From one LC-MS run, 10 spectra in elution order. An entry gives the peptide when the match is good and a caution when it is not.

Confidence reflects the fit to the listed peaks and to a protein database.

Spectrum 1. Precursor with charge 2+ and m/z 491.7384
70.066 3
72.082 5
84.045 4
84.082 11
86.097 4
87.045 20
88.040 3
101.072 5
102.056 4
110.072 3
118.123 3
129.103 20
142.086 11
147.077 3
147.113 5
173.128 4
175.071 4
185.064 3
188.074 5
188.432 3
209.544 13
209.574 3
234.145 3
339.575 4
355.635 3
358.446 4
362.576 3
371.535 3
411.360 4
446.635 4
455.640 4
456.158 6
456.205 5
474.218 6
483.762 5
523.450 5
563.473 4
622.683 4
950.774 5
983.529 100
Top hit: SSLDATSSSK (70%) or other (30%)
Neutral mass: 981.462 Da
Peak assignments:
immonium K-NH3 84.082
immonium L/I 86.097
immonium D 88.040
y1-H2O 129.103
a2 147.077
y1 147.113
b2 175.071
y2 234.145
b5-H2O 456.205
b5 474.218

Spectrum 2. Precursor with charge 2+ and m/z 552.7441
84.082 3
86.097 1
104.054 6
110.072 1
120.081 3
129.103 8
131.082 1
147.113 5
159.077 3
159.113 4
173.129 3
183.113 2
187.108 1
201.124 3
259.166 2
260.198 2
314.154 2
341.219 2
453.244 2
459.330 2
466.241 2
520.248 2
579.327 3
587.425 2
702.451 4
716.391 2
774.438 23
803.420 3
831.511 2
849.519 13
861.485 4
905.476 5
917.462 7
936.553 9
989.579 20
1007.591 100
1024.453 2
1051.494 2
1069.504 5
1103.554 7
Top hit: none found
Neutral mass: 1103.474 Da

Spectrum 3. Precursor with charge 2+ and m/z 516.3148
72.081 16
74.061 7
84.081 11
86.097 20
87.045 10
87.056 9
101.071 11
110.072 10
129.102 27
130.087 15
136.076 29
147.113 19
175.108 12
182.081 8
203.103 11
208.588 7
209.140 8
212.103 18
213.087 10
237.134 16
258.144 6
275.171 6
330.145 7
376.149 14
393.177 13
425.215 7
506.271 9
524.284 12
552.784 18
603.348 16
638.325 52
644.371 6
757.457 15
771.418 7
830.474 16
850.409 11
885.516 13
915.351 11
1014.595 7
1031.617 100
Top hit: TTARLTIQK (90%)
Share of listed intensity explained: 45% | Neutral mass: 1030.615 Da
Peak assignments:
a1 74.061
immonium K-NH3 84.081
immonium L/I 86.097
immonium Q 101.071
y1-H2O 129.102
y1-NH3 130.087
y1 147.113
a2 175.108
b2 203.103
y2-NH3 258.144
y2 275.171
b6 644.371
b7 757.457
b8 885.516
precursor 1031.617
Likely also present: HVSTVNPNY, 2+, precursor 515.75. Ions: y1 182.081, b2 237.134, y3 393.177, b4 425.215, b5 524.284, b6 638.325

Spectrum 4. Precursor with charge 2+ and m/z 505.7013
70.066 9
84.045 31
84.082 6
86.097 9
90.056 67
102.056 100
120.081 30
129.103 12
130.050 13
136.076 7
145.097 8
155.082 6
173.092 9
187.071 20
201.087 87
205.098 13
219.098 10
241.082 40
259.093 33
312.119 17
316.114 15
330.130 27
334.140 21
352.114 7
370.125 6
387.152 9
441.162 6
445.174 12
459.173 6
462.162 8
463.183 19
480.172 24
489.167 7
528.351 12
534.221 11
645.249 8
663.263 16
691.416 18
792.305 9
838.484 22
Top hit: none found
Neutral mass: 1009.388 Da

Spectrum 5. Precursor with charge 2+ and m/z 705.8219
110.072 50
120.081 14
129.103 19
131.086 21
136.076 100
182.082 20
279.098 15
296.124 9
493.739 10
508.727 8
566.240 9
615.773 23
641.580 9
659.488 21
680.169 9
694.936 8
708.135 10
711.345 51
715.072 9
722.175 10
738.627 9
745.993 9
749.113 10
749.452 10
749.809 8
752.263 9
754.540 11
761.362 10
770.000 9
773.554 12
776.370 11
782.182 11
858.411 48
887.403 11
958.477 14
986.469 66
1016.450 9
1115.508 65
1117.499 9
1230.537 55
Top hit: VPRDQDFQENY (90%)
Share of listed intensity explained: 50% | Neutral mass: 1409.629 Da
Peak assignments:
immonium F 120.081
immonium Y 136.076
y1 182.082
y2-NH3 279.098
y2 296.124
b8^2 493.739
b6 711.345
b7 858.411
a8 958.477
b8 986.469
b9 1115.508

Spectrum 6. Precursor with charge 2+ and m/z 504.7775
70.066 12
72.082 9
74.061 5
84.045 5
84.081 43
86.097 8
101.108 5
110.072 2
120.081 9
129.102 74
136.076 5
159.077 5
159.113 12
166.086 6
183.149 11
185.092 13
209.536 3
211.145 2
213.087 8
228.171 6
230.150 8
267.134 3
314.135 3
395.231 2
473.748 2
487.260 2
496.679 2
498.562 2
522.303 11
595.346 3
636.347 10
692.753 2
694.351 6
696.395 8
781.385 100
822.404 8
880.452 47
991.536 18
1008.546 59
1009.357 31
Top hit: KVSGDIFSR (95%)
Share of listed intensity explained: 53% | Neutral mass: 1007.540 Da
Peak assignments:
immonium V 72.082
immonium K-NH3 84.081
immonium L/I 86.097
a1 101.108
immonium F 120.081
b2-NH3 211.145
b2 228.171
y4 522.303
y6 694.351
y7 781.385
y8 880.452
precursor 1008.546

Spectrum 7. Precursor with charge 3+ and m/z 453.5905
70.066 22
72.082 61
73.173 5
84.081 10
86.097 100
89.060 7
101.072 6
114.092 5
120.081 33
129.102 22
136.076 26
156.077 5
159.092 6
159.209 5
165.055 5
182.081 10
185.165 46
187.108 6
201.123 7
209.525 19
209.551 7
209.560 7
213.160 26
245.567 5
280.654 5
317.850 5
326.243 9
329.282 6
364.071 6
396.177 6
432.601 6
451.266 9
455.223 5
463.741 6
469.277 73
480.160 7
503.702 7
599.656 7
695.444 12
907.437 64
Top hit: none found
Neutral mass: 1357.750 Da

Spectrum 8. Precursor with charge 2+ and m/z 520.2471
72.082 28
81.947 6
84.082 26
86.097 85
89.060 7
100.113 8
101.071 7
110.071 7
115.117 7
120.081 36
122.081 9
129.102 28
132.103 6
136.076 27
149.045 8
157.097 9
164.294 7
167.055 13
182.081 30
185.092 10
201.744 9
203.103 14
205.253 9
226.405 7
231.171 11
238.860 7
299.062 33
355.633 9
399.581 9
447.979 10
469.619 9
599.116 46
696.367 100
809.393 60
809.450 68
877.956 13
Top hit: unknown
Neutral mass: 1038.480 Da

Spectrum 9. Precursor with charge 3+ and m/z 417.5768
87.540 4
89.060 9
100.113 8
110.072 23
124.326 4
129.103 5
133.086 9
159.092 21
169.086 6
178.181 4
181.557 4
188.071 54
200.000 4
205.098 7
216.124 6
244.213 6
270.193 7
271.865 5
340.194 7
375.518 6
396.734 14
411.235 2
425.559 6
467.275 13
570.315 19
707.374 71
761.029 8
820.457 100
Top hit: RYLHHLLLW (98%)
Share of listed intensity explained: 59% | Neutral mass: 1249.709 Da
Peak assignments:
immonium H 110.072
immonium W 159.092
y1 205.098
b7^2 467.275
b4 570.315
b5 707.374
b6 820.457

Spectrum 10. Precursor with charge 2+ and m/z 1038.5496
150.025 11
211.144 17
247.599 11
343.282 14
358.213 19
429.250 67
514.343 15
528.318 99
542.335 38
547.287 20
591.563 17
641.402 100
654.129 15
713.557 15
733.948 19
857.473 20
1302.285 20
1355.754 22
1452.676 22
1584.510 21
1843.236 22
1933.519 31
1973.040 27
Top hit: none found
Neutral mass: 2075.085 Da

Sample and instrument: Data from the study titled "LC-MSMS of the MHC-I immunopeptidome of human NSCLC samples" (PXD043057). The sample analysed here came from Homo sapiens. Sample preparation did not include digestion with a protease. The instrument in this experiment was orbitrap.